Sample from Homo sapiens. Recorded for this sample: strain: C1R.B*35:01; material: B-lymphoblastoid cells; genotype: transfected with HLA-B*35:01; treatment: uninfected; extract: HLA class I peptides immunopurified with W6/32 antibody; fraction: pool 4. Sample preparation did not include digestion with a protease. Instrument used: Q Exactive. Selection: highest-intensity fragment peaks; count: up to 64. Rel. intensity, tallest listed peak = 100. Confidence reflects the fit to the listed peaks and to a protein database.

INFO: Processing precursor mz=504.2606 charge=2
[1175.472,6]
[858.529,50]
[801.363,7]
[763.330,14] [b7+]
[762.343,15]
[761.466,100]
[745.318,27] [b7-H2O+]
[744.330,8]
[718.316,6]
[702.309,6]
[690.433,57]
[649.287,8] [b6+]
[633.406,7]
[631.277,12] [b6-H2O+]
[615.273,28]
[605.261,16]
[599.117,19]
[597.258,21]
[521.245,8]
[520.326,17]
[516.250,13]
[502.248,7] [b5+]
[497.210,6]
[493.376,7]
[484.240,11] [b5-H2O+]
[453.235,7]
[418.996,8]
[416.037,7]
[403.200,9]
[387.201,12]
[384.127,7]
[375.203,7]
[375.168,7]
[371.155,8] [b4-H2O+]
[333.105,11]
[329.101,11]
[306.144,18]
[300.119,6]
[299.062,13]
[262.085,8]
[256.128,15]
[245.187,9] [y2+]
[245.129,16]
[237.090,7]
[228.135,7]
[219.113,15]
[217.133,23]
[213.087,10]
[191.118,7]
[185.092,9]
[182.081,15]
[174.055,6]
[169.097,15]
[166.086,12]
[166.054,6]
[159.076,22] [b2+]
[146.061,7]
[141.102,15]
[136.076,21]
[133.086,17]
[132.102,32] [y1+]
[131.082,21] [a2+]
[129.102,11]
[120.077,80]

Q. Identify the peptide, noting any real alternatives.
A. {"SATELM(+15.99)NIL": 0.99}
Probably mixed in: FPAGIVRVF (2+), giving y1+ 166.086, b2+ 245.129, y4+ 520.326, y5+ 633.406, y6+ 690.433, y7+ 761.466